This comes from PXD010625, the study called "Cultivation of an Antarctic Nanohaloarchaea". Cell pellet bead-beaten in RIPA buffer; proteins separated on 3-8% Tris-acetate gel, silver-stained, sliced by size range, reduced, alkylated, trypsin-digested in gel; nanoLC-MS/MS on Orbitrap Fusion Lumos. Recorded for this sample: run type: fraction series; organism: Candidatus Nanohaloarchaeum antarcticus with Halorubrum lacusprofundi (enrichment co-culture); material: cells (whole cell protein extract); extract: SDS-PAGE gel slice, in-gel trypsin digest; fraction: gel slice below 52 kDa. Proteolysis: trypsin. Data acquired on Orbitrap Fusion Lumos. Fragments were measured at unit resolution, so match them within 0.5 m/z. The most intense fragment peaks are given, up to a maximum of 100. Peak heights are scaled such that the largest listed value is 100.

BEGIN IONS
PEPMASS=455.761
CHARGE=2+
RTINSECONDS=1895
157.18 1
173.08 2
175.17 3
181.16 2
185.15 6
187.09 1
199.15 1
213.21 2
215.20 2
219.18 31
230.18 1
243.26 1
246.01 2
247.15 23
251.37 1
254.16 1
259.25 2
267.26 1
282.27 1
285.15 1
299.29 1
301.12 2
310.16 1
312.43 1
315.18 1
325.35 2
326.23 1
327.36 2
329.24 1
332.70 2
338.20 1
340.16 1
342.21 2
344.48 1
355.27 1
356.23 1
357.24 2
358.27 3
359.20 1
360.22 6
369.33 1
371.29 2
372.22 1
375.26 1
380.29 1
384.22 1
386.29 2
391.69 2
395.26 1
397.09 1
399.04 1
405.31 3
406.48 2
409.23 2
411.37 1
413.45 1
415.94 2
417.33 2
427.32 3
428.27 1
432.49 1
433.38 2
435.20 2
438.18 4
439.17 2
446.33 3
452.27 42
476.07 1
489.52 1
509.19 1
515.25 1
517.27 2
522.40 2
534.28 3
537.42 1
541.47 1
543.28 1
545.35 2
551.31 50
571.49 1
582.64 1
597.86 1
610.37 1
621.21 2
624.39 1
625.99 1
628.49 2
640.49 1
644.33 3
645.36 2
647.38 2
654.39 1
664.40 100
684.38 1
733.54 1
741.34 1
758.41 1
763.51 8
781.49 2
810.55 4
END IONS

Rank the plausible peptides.
FVIVGYGR
Estimated confidence: 99%

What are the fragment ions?
175.17 [y1], 215.20 [y2-NH3], 219.18 [a2], 247.15 [b2], 332.70 [y6++], 360.22 [b3], 435.20 [y4-NH3], 452.27 [y4], 534.28 [y5-NH3], 551.31 [y5], 647.38 [y6-NH3], 664.40 [y6], 763.51 [y7]

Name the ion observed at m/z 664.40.
That peak, m/z 664.40, is y6: the last 6 residues (IVGYGR), charge 1+.

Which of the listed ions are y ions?
y1, y4, y5, y6 and y7.